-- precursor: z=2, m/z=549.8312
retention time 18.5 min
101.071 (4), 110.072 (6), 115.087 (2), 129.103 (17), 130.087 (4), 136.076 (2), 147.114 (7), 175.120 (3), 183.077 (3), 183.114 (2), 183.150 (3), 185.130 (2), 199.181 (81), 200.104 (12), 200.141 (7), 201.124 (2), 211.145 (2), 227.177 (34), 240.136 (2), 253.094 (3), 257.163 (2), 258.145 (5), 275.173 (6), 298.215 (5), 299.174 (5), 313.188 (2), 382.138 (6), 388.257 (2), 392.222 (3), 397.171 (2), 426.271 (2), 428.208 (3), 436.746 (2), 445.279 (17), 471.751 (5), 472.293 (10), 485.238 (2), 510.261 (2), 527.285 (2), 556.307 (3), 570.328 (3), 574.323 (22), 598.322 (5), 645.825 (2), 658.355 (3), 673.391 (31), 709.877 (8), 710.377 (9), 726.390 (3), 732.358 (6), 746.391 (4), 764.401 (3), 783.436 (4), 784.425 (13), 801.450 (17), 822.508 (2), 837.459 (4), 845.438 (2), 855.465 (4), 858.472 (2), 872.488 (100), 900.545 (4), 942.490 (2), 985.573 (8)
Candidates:
1) LIAQVEGLQK (0.99)
PTMs: none | Error: +3.1 ppm
Assignments: 101.071 [immonium Q]; 129.103 [y1-H2O]; 130.087 [y1-NH3]; 147.114 [y1]; 185.130 [int(IA)]; 199.181 [a2]; 200.104 [int(AQ)]; 227.177 [b2]; 257.163 [y2-H2O]; 258.145 [y2-NH3]; 275.173 [y2]; 298.215 [b3]; 299.174 [int(AQV)]; 313.188 [int(IAQ)]; 388.257 [y3]; 392.222 [y7-H2O^2]; 426.271 [b4]; 436.746 [y8^2]; 445.279 [y4]; 556.307 [y5-H2O]; 574.323 [y5]; 673.391 [y6]; 783.436 [y7-H2O]; 784.425 [y7-NH3]; 801.450 [y7]; 855.465 [y8-NH3]; 872.488 [y8]; 985.573 [y9]

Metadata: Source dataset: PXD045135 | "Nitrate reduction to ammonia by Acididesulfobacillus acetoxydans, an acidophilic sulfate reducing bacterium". The origin of the sample is Acididesulfobacillus acetoxydans. The sample: strain: DSM 29876; material: cells; medium: anoxic basal medium with glycerol and yeast extract; time: mid-exponential phase; treatment: nitrate as electron acceptor (20 mM nitrate). Enzyme: trypsin. Run on Orbitrap Exploris 480, fragmented with HCD.